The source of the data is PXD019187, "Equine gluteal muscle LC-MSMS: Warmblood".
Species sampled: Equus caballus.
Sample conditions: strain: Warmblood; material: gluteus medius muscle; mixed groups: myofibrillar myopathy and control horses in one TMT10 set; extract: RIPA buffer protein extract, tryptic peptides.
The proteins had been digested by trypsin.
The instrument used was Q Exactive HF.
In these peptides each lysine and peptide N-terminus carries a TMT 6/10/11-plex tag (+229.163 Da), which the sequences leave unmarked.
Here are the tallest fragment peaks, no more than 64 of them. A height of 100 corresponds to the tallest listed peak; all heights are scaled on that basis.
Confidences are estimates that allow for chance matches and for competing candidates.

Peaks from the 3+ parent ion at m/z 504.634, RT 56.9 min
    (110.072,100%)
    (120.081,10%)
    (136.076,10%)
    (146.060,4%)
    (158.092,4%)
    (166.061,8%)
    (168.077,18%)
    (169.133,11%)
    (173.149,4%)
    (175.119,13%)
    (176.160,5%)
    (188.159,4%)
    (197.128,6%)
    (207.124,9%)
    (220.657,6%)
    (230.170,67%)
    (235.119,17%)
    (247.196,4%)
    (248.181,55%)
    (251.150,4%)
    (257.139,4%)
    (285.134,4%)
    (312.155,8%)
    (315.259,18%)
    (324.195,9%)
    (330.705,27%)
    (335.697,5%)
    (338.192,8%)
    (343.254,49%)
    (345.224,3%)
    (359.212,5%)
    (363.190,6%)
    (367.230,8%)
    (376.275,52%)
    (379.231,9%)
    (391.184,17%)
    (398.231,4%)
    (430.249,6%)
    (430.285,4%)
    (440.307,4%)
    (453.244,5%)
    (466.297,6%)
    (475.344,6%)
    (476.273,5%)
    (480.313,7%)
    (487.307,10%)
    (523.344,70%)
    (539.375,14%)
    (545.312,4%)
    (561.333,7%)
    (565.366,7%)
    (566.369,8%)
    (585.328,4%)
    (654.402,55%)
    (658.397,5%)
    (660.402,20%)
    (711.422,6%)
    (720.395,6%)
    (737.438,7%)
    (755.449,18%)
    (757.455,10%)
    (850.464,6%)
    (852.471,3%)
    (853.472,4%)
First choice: LPVDTPHFK
Reliability: 0.99
PTMs: only the fixed ones | Calculated monoisotopic mass: 1510.8913 Da | Explained intensity: 66% | Bonds covered: 8 of 8 | Organism: Equus caballus
Interpreted peaks:
- 110.072: Imm-H
- 120.081: Imm-F
- 169.133: internal PV-28
- 197.128: internal PV
- 207.124: internal PH-28
- 230.170: cleaved tag
- 235.119: internal PH
- 257.139: internal HF-28
- 285.134: internal HF
- 312.155: internal PVD
- 315.259: a1
- 330.705: y3^2+
- 343.254: b1
- 376.275: y1
- 379.231: y4^2+
- 440.307: b2
- 523.344: y2
- 539.375: b3
- 585.328: y8^2+
- 654.402: b4
- 660.402: y3
- 737.438: b5-18
- 755.449: b5
- 757.455: y4